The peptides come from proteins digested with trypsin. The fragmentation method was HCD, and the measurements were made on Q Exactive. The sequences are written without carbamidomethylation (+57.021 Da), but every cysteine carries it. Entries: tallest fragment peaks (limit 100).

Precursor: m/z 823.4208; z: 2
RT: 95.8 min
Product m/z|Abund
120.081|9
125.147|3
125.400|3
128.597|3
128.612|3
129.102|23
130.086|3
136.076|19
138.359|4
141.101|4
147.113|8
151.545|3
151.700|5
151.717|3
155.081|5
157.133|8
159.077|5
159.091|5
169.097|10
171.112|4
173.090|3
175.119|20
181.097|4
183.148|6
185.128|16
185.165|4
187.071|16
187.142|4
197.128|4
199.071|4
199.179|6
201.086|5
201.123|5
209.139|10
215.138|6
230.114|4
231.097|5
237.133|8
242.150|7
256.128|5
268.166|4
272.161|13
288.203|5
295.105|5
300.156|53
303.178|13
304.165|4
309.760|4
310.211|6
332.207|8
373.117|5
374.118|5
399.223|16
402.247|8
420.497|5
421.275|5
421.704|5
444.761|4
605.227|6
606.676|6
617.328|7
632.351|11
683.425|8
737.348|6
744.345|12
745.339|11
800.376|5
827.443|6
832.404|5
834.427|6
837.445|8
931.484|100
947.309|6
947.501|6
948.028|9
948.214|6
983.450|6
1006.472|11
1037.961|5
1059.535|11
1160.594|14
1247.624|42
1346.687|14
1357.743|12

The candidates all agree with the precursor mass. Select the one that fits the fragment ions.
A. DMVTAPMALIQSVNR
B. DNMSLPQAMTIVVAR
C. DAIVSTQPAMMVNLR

It is C, DAIVSTQPAMMVNLR. Matched b and y ions per candidate: 1 for A, 1 for B and 13 for C.

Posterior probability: 99%
Ions assigned: 141.10 internal PA-CO; 157.13 internal AI-CO; 159.08 a2; 169.10 internal PA; 175.12 y1; 185.13 internal AI; 187.07 b2; 230.11 internal TQ; 272.16 a3; 288.20 y2; 300.16 b3; 399.22 b4; 402.25 y3; 632.35 y5; 834.43 y7; 931.48 y8; 1059.54 y9; 1160.59 y10; 1247.62 y11; 1346.69 y12